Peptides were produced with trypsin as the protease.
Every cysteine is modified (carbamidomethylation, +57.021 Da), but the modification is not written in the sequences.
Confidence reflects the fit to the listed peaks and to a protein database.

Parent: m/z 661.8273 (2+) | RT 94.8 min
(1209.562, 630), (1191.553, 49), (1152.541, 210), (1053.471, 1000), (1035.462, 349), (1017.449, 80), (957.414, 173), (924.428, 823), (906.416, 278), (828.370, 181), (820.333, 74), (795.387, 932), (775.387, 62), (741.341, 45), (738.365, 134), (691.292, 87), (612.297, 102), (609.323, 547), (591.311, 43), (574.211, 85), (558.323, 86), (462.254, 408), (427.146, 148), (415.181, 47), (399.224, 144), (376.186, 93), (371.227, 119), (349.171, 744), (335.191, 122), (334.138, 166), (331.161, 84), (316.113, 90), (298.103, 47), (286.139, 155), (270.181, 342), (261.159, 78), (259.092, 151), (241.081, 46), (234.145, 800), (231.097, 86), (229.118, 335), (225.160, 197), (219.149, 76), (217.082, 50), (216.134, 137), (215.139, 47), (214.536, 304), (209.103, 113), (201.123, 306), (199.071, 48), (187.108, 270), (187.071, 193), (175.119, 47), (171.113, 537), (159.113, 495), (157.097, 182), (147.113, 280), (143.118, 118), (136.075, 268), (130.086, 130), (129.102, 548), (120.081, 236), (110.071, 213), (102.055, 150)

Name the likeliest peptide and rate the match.
LGVEEGEFIDSK
Probability: 0.99

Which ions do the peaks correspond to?
Imm-E (102.055), Imm-F (120.081), y1-H2O (129.102), y1-NH3 (130.086), a2 (143.118), y1 (147.113), GV internal (157.097), b2 (171.113), EG internal (187.071), VE-CO internal (201.123), y2-H2O (216.134), VE internal (229.118), EE-CO internal (231.097), y2 (234.145), EE-H2O internal (241.081), EE internal (259.092), FI internal (261.159), b3 (270.181), GVE internal (286.139), EEG-H2O internal (298.103), EEG internal (316.113), y3-H2O (331.161), GEF internal (334.138), y3 (349.171), a4 (371.227), FID internal (376.186), b4 (399.224), GVEE internal (415.181), y4 (462.254), y5-H2O (591.311), y5 (609.323), y6 (738.365), y7 (795.387), y8-H2O (906.416), y8 (924.428), y9-H2O (1035.462), y9 (1053.471), y10 (1152.541), y11-H2O (1191.553), y11 (1209.562)

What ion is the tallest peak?
The peak at m/z 1053.471 is assigned to y9, which represents the last 9 residues (EEGEFIDSK), charge 1+.

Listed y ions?
y1, y2, y3, y4, y5, y6, y7, y8, y9, y10 and y11.

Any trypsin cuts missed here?
No missed sites.

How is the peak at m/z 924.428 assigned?
That peak, m/z 924.428, is y8: the last 8 residues (EGEFIDSK), charge 1+.